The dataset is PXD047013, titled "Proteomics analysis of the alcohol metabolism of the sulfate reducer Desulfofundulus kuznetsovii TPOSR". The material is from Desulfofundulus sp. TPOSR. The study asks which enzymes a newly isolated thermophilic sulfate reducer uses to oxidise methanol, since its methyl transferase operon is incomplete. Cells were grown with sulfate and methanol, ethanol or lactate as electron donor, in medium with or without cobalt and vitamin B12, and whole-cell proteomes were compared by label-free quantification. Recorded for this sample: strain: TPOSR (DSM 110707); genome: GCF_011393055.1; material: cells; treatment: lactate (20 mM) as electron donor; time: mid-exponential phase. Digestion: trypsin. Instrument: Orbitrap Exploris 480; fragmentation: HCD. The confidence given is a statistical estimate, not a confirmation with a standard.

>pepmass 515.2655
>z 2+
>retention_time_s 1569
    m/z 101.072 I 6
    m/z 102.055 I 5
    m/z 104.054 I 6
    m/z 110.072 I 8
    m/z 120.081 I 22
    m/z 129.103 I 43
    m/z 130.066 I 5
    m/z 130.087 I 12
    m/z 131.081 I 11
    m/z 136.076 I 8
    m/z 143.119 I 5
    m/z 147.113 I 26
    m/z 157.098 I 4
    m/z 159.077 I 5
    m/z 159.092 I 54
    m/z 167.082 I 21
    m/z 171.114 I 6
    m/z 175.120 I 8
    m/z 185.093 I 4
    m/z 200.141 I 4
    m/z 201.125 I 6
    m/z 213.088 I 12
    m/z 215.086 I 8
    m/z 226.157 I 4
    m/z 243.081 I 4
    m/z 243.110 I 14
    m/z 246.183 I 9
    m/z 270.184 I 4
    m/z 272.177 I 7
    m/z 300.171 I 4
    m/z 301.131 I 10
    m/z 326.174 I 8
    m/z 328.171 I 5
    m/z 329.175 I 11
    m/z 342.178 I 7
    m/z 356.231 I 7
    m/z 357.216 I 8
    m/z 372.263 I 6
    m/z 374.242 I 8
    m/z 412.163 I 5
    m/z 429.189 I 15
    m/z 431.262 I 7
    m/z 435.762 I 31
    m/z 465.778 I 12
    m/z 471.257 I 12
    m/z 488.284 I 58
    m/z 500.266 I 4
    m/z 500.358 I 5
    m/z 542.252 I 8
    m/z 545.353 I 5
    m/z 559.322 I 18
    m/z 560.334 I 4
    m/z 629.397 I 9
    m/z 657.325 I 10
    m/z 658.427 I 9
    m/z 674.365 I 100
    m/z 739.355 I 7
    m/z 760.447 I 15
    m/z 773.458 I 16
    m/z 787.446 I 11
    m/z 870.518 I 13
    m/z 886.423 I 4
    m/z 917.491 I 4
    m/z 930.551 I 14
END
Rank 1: [Glu->pyro-Glu]-EMIWNQVK, 0.75
Marked peaks: y1 (147.11); y2 (246.18); y3 (374.24); y4 (488.28); y5 (674.37); y6 (787.45); b2 (243.08); b4 (542.25); y1-H2O (129.10); y1-NH3 (130.09); y3-H2O (356.23); y3-NH3 (357.22); y4-NH3 (471.26); y5-NH3 2+ (329.18); a2 (215.09); a3 (328.17); int NQ (243.11); int IW-CO (272.18); int IW (300.17); int WN (301.13); int NQV (342.18); int WNQ (429.19); imm. Q (101.07); imm. E (102.06); imm. M (104.05); imm. W (159.09)